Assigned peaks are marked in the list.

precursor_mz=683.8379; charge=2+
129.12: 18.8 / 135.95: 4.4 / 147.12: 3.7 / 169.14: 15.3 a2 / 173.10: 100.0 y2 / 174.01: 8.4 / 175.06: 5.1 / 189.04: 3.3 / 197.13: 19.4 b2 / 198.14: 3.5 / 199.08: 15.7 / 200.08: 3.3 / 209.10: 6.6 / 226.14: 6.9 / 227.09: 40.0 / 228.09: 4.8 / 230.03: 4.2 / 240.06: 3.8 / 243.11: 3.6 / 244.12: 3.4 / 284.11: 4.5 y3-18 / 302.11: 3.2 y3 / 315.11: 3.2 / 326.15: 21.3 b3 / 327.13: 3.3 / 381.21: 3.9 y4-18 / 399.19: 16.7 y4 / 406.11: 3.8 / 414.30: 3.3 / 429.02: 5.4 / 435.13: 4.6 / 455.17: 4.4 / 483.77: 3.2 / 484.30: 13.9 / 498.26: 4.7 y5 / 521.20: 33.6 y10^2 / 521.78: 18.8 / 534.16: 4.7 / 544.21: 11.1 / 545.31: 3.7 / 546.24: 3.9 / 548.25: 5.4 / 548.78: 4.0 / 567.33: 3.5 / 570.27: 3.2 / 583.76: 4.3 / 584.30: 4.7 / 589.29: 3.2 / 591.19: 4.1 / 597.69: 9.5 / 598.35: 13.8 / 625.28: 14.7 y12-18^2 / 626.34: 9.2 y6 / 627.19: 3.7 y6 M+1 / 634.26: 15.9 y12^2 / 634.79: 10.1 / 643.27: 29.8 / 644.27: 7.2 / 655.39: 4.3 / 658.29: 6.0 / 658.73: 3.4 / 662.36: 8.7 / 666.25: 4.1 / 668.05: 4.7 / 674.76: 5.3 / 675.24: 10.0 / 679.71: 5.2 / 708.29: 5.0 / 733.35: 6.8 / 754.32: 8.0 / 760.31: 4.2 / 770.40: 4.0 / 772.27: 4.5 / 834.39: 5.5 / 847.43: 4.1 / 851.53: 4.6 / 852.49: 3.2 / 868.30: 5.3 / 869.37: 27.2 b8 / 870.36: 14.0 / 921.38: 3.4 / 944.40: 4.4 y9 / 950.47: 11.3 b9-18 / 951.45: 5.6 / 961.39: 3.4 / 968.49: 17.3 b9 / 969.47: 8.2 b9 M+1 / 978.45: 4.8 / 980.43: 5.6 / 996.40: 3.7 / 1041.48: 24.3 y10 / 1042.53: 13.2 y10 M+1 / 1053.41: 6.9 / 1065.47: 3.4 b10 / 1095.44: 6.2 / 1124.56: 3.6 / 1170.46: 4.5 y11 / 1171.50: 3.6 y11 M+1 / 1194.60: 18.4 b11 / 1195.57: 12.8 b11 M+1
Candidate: VPEPGC(cam)TKVPEPG
Probability correct: 0.99
Competing matches: none close
Modifications: carbamidomethylation on C6; Molecular formula: C59H95N15O20S; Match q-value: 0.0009; Protein: Small proline-rich protein 3 (SPRR3, Q9UBC9); Neutral mass: 1365.661 Da; Order not shown by the fragments: G5-T7, P12-G13

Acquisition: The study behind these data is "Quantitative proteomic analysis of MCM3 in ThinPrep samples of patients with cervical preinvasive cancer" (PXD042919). Source species: Homo sapiens. Enzyme: trypsin. The fragment scans are low resolution (about ±0.5 m/z).